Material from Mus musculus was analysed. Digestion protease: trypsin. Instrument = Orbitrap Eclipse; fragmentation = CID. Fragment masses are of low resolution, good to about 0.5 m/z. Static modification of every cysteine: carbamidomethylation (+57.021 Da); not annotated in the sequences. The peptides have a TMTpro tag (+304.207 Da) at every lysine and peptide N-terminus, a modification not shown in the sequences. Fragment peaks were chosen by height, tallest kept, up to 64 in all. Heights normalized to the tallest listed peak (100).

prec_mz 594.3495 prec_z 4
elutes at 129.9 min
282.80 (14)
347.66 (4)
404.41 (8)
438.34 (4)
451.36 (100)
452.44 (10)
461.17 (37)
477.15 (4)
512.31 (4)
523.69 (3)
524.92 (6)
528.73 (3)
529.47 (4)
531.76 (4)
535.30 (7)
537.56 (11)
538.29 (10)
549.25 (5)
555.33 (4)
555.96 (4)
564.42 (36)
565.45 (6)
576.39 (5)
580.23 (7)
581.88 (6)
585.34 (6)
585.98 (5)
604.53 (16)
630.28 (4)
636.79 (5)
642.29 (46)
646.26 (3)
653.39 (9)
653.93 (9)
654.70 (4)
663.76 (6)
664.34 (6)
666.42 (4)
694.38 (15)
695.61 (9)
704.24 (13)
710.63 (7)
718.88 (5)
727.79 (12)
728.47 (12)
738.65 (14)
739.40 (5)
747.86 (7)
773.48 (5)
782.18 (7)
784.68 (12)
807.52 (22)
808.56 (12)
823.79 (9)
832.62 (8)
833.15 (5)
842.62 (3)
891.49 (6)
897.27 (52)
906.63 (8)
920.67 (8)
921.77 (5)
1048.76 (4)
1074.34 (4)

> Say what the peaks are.
- 282.80: y_2++
- 451.36: y_1+
- 452.44: y_1+ iso1
- 535.30: y_7++
- 564.42: y_2+
- 565.45: y_2+ iso1
- 653.39: b_8++
- 666.42: a_3+
- 694.38: b_3+
- 704.24: b_9++
- 727.79: y_10++
- 738.65: b_10-H2O++
- 784.68: y_11++
- 807.52: b_4+
- 808.56: b_4+ iso1
- 897.27: b_13-H2O++
- 920.67: b_5+
- 921.77: b_5+ iso1
- 1048.76: b_6+

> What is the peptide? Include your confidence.
* LLYLLQQETSSTELK (99%)

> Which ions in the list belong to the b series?
b3, b4, b5, b6, b8 and b9.